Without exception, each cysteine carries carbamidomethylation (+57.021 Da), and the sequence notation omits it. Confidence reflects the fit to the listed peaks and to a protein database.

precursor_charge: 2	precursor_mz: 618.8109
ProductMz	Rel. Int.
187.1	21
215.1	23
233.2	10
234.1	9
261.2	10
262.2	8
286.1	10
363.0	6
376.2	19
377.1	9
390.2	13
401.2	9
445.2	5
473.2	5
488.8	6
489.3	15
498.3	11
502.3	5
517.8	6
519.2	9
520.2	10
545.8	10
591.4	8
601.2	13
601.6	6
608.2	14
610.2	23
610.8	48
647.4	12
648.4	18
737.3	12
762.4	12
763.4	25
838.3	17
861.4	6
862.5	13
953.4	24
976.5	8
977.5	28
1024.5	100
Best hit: FLDVDKEQSR (0.99)
Precursor error: -6.0 ppm
Share of listed intensity explained: 27%
Protein's organism: Prymnesium parvum
Order not fixed by the main ion series: F1-L2, S9-R10
Labelled peaks: 233.2 a(2); 261.2 b(2); 262.2 y(2); 376.2 b(3); 390.2 y(3); 488.8 y(8)^2; 502.3 y(4)-17; 519.2 y(4); 610.8 prec-17^2; 647.4 y(5); 762.4 y(6); 861.4 y(7); 976.5 y(8)

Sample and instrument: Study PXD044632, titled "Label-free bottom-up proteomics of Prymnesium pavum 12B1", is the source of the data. The biological material was derived from Prymnesium parvum. Conditions of this sample: strain: 12B1; material: lyophilized cell pellet; extract: tryptic peptides (urea/SDS lysate). enzyme=trypsin. Mass spectrometer: Orbitrap Fusion. Fragmentation method: CID. Fragments were measured at unit resolution, so match them within 0.5 m/z.